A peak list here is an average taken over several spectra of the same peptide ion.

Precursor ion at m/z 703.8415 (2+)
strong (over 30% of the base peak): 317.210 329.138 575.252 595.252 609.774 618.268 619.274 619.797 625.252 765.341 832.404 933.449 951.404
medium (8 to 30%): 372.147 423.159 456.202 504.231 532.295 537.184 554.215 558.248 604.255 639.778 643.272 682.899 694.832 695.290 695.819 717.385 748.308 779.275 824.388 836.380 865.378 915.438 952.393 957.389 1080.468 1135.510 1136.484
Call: GLTSDTN[Deamidated]GQQSLGK [fairly high]
Molecular formula: C56H95N17O25; Calculated monoisotopic mass: 1405.6685 Da; Share of listed intensity explained: 30%; Bonds covered: 6 of 13; Order taken from the database: G1-T3, S4-D5, G8-Q9, Q10-S11, L12-K14
Peak identities: 317.210 is y3 | 456.202 is b5-H2O | 532.295 is y5 | 575.252 is b6 | 609.774 is y12-H2O^2 | 694.832 is parent-H2O^2 | 695.290 is parent-NH3^2 | 717.385 is y7 | 832.404 is y8 | 915.438 is y9-H2O | 933.449 is y9 | 1135.510 is y11

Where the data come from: Source organism: Zea mays. The method of fragmentation was CID.